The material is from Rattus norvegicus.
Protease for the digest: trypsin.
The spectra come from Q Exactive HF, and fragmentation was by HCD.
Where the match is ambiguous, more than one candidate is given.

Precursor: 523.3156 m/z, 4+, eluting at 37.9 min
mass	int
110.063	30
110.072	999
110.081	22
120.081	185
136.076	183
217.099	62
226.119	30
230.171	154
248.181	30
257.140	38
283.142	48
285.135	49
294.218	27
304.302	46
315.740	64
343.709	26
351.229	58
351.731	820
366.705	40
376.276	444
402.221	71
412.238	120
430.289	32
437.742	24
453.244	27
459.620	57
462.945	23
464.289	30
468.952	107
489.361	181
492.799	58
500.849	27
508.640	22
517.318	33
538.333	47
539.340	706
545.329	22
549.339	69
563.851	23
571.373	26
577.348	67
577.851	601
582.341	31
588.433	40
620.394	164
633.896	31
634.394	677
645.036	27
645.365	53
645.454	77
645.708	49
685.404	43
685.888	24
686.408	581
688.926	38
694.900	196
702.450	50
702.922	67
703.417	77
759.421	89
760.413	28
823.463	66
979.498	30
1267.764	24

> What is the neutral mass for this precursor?
2089.233 Da; that is (m/z − 1.00728) times 4.

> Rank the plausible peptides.
(+229.16)-K(+229.16)DPQGLGLHFYK(+229.16)
Probability: 0.99

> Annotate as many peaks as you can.
* 376.276 = y1 +K(+229.16)
* 539.340 = y2 +Y
* 686.408 = y3 +F
* 343.709 = y3^2+
* 823.463 = y4 +H
* 412.238 = y4^2+
* 582.341 = y8^2+
* 694.900 = y10^2+ +PQ
* 294.218 = b1^2+ +(+229.16)-K(+229.16)
* 702.450 = b2 +D
* 351.731 = b2^2+
* 464.289 = b4^2+ +PQ
* 492.799 = b5^2+ +G
* 549.339 = b6^2+ +L
* 577.851 = b7^2+ +G
* 634.394 = b8^2+ +L
* 702.922 = b9^2+ +H
* 468.952 = b9^3+
* 226.119 = int PQ
* 257.140 = int HF-CO
* 283.142 = int PQG
* 285.135 = int HF
* 453.244 = int PQGLG
* 110.072 = H immonium
* 120.081 = F immonium
* 136.076 = Y immonium
* 230.171 = tag ion
Looks chimeric with: (+229.16)-SLSQNYGVLK(+229.16), 3+, precursor 522.98. Ions: b2 430.289, y2 489.361, b3 517.318, y3 588.433, y4 645.454, b5 759.421